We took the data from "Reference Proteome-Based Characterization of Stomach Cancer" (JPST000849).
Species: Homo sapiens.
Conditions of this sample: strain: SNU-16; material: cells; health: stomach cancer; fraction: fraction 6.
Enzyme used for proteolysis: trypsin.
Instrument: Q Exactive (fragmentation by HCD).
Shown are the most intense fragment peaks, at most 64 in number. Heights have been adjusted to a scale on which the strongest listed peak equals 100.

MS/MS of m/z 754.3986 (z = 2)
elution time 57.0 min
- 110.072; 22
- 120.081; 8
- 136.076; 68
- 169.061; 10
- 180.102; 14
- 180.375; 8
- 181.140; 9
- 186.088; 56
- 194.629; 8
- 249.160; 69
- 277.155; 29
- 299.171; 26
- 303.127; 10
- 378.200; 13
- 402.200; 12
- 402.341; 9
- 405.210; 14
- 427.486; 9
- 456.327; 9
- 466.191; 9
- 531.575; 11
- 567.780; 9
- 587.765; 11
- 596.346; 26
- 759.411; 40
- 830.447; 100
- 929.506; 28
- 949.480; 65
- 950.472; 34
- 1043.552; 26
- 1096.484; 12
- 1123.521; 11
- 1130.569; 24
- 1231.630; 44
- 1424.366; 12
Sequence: YLTSNVAYGSTGIR(+6.02)
Estimated confidence: 99%
PTMs: a heavy SILAC label on R14; Error: +3.5 ppm; Explained intensity: 58%; Bonds covered: 8 of 13
Peak annotations: y1 +R(+6.02) 181.140 | y6 596.346 | y7 +Y 759.411 | y8 +A 830.447 | y9 +V 929.506 | y10 +N 1043.552 | y11 +S 1130.569 | y12 +T 1231.630 | b2 +YL 277.155 | b3 +T 378.200 | a2 249.160 | internal-TSN 303.127 | internal-TSNV 402.200 | immonium Y 136.076